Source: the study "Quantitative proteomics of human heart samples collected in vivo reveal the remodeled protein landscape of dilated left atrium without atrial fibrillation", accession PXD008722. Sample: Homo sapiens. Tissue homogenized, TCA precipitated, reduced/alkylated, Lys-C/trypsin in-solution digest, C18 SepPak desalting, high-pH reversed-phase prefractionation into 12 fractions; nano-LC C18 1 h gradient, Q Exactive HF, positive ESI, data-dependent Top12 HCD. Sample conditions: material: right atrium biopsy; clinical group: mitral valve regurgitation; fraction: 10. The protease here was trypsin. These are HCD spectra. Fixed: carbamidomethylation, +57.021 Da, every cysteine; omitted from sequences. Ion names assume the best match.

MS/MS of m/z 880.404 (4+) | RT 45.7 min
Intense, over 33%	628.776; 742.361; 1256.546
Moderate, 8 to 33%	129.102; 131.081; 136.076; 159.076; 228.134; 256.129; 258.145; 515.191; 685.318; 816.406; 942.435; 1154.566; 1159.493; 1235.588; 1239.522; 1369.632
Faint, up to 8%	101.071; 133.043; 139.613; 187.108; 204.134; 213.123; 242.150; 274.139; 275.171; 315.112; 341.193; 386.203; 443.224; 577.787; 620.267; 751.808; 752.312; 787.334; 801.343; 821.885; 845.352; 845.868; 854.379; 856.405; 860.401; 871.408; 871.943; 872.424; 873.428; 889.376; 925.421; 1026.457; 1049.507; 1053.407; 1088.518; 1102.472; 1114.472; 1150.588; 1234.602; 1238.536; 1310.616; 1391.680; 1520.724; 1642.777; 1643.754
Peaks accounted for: 101.071: immonium Q; 129.102: y1-H2O; 131.081: a2; 133.043: immonium C(cam); 136.076: immonium Y; 159.076: b2; 187.108: y2-NH3; 204.134: y2; 228.134: internal VQ; 256.129: internal SVS-H2O; 258.145: b3; 274.139: internal SVS; 315.112: internal PGC; 341.193: y3; 386.203: b4; 443.224: b5; 515.191: internal PGCAE; 620.267: y11-NH3(2+); 628.776: y11(2+); 685.318: y12(2+); 742.361: y6; 821.885: y15(2+); 845.868: b15(2+); 854.379: y7-NH3; 871.408: y7; 925.421: y8-NH3; 942.435: y8; 1102.472: y9; 1150.588: b11; 1159.493: y10; 1238.536: y11-H2O; 1239.522: y11-NH3; 1256.546: y11; 1310.616: b12; 1369.632: y12; 1642.777: y15
Rank 1: SAVQGPPERDLCGCYSVSSVLPGCAEPW(kyn)NHGK [0.85]
Mods: oxidation to kynurenine on W28
Monoisotopic mass: 3517.5813 Da
Intensity explained: 75%
Bond coverage: 17 of 31
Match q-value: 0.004
Protein's organism: Homo sapiens
Neutral mass: 3517.587 Da